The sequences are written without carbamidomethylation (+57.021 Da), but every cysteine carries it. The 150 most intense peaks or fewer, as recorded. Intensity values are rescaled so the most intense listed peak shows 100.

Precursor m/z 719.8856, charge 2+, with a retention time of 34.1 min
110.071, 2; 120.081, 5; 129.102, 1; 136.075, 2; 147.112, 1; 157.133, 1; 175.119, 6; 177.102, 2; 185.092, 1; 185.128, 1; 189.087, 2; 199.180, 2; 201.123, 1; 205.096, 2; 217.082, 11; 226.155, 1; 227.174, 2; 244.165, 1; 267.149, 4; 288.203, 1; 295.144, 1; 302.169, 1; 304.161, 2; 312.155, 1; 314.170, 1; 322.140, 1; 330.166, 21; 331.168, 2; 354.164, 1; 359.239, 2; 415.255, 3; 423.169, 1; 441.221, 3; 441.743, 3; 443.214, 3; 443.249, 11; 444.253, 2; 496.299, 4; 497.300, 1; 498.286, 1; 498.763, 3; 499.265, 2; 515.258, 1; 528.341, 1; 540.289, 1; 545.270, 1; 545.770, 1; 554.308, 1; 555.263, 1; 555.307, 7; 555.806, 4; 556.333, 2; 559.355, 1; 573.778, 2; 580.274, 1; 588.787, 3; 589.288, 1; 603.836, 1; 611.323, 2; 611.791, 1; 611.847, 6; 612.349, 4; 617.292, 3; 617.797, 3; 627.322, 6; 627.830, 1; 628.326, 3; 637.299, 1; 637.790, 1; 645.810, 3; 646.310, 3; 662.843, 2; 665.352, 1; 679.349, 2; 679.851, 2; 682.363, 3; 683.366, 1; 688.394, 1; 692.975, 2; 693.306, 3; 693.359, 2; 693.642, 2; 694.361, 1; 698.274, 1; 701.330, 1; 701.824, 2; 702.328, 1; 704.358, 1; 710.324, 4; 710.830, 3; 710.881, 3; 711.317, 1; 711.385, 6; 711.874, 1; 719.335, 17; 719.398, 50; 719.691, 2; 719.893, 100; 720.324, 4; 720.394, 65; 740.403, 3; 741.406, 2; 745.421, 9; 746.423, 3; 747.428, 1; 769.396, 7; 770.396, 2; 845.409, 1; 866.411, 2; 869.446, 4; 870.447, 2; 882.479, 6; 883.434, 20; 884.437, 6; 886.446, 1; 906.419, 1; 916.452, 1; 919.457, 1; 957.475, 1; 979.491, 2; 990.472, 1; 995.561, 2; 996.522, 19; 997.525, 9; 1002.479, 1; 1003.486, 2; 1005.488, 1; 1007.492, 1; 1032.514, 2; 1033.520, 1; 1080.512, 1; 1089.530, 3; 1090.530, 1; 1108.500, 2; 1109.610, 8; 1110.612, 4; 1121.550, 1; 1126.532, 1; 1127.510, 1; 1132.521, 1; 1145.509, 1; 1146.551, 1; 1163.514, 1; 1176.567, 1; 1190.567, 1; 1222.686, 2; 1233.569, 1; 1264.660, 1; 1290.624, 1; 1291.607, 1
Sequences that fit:
1) SEILNSALDHALR - very high, 98%
Share of listed intensity explained: 27%; Cleavages seen: 9 of 12; Observed mass: 1437.757 Da
Peak annotations: 110.071 is Imm-H, 157.133 is internal AL-CO, 175.119 is y1, 185.128 is internal AL, 189.087 is a2, 199.180 is internal IL-CO, 217.082 is b2, 227.174 is internal IL, 288.203 is y2, 302.169 is a3, 312.155 is b3-H2O, 330.166 is b3, 331.168 is b3 13C, 359.239 is y3, 415.255 is a4, 441.743 is y8++, 443.249 is b4, 444.253 is b4 13C, 496.299 is y4, 497.300 is y4 13C, 498.763 is y9++, 499.265 is y9++ 13C, 555.307 is y10++, 555.806 is y10++ 13C, 611.323 is y5, 611.847 is y11++, 612.349 is y11++ 13C, 710.881 is p-H2O++, 711.385 is p-H2O++ 13C, 882.479 is y8, 979.491 is y9-NH3, 996.522 is y9, 997.525 is y9 13C, 1109.610 is y10, 1110.612 is y10 13C, 1222.686 is y11, 1264.660 is b12

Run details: Experimental condition: run type: standard. Peptide fragmentation: HCD. The peptides are synthetic standards.